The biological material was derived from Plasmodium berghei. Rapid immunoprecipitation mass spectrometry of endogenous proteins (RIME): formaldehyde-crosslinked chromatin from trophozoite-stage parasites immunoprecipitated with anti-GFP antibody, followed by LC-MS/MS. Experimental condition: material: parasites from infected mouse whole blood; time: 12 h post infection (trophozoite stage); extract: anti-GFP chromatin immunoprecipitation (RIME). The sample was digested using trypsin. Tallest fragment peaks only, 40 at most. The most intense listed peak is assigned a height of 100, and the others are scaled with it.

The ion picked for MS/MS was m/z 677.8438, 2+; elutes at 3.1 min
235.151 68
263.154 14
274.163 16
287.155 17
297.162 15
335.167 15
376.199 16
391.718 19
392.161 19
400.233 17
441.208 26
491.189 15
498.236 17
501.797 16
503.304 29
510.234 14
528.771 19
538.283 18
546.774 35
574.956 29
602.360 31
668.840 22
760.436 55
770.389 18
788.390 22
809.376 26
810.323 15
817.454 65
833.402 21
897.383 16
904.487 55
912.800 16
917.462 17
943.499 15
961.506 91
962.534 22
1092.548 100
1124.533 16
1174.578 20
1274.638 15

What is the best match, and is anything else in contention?
YVMGSGSAVNNKK (confidence 0.99)

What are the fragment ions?
602.360 → y5
760.436 → y7
817.454 → y8
904.487 → y9
961.506 → y10
1092.548 → y11
546.774 → y11++
943.499 → y10-H2O
1174.578 → y12-NH3
668.840 → parent-H2O++